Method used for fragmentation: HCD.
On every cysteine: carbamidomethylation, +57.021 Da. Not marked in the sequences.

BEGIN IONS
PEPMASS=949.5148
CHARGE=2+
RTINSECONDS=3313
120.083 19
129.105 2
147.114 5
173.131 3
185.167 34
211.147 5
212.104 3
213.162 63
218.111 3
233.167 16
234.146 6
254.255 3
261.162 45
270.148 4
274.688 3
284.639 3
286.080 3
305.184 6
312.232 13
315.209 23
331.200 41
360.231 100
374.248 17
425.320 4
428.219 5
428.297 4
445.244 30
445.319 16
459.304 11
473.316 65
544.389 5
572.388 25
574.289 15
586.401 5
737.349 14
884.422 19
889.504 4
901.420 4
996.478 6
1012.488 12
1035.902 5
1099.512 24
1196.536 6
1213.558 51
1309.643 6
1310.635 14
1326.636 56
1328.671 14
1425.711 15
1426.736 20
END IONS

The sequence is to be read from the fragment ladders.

The precursor has m/z 949.5148 and charge 2+, which gives a neutral mass of 1897.015 Da.

Take water plus a proton (19.018) as the start and read the y series from the C-terminus:
y1 147.114: +128.096 = K
y2 234.146: +87.032 = S
y3 331.200: +97.054 = P
y4 445.244: +114.044 = N
y5 574.289: +129.045 = E
y6 737.349: +163.060 = Y
y7 884.422: +147.073 = F
y8 1012.488: +128.066 = Q
y9 1099.512: +87.024 = S
y10 1213.558: +114.046 = N
y11 1326.636: +113.078 = L/I
y12 1425.711: +99.075 = V
Interval from the last y ion to the full peptide (MH+): 472.31 = a gap, not read here

Reading from the N-terminal end, the b series starts at a proton (1.007):
b2 213.162: +212.155 = possibly L/I + V (order not shown)
b3 360.231: +147.069 = F
b4 473.316: +113.085 = L/I
b5 572.388: +99.072 = V

So far the sequence reads <gap 212.155>FLVLNSQFYENPSK, with masses in place of the unread parts. L = Leu or Ile.

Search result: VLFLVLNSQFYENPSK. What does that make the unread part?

VL accounts for the 212.155 gap (calc. 212.152).
The peptide's calculated mass is 1896.999 Da.

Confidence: 99%
Peak assignments: y1 +K = 147.114, y2 +S = 234.146, y3 +P = 331.200, y4 +N = 445.244, y5 +E = 574.289, y6 +Y = 737.349, y7 +F = 884.422, y8 +Q = 1012.488, y9 +S = 1099.512, y10 +N = 1213.558, y11 +L = 1326.636, y12 +V = 1425.711, b2 +VL = 213.162, b3 +F = 360.231, b4 +L = 473.316, b5 +V = 572.388, y1-H2O = 129.105, y4-NH3 = 428.219, y10-NH3 = 1196.536, a2 = 185.167, a4 = 445.319, a5 = 544.389, int(NP) = 212.104, int(LF-CO) = 233.167, int(LF) = 261.162, int(LFL) = 374.248, imm(F) = 120.083